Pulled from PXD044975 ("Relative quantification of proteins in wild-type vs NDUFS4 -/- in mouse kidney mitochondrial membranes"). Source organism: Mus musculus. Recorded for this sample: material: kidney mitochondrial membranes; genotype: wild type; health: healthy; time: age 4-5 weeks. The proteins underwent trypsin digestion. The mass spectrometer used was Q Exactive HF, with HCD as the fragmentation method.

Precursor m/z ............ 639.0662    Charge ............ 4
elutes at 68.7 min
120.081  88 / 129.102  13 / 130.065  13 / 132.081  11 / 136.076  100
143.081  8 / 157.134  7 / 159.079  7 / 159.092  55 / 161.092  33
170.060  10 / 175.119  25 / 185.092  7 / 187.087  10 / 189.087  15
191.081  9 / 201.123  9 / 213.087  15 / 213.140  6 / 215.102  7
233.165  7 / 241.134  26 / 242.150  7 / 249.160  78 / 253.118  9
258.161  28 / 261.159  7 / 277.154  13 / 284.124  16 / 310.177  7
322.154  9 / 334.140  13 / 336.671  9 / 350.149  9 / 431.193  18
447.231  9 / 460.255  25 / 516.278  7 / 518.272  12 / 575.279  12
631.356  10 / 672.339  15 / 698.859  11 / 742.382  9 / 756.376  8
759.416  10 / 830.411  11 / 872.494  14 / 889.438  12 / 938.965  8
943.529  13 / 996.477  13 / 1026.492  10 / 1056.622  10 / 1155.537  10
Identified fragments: {"175.12": "y1", "460.26": "y4", "575.28": "y5", "889.44": "y8", "1026.49": "y9", "1155.54": "y10", "698.86": "y12^2", "756.38": "y13^2", "938.97": "y16^2", "996.48": "y17^2", "277.15": "b2", "249.16": "a2", "215.10": "int VD", "322.15": "int YW-CO", "334.14": "int DAF", "350.15": "int YW", "120.08": "F immonium", "136.08": "Y immonium", "159.09": "W immonium"}
ID: LYWVDAFFDKIEHSNLDGLDR
P(correct): 99%
Theoretical neutral mass: 2552.2336 Da
Precursor error: +0.8 ppm
Matched intensity: 54%
Cleavages seen: 11 of 20
Protein match: Low-density lipoprotein receptor-related protein 2 (Lrp2, A2ARV4)
Species: Mus musculus
Precursor neutral mass: 2552.236 Da
Order taken from the database: L1-Y2, W3-V4, A6-F8, K10-I11, S14-L16, G18-D20